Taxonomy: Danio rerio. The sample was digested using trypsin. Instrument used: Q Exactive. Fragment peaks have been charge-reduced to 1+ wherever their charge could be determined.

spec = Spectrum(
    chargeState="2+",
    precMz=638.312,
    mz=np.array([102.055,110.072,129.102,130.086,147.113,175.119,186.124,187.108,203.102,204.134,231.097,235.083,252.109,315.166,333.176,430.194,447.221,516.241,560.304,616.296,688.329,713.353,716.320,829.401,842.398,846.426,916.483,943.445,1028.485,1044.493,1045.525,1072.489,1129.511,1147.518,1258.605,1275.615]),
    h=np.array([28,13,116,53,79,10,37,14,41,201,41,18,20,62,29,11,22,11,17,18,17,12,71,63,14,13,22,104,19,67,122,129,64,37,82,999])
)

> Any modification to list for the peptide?
Nope.

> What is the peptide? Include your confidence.
TEERAELNEGK (very high, 99%)

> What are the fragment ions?
147.11 y1
204.13 y2
333.18 y3
447.22 y4
560.30 y5
916.48 y8
1045.53 y9
231.10 b2
516.24 b4
716.32 b6
829.40 b7
943.45 b8
1072.49 b9
1129.51 b10
129.10 y1-H2O
130.09 y1-NH3
186.12 y2-H2O
187.11 y2-NH3
315.17 y3-H2O
430.19 y4-NH3
203.10 a2
688.33 a6
1044.49 a9
1275.62 prec
102.06 imm E

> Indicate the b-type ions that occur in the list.
b2, b4, b6, b7, b8, b9 and b10.

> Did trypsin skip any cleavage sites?
1 missed: after R4.

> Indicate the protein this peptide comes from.
Tropomyosin alpha-1 chain (tpma, P13104), residues 179 to 189.

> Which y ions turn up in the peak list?
y1, y2, y3, y4, y5, y8 and y9.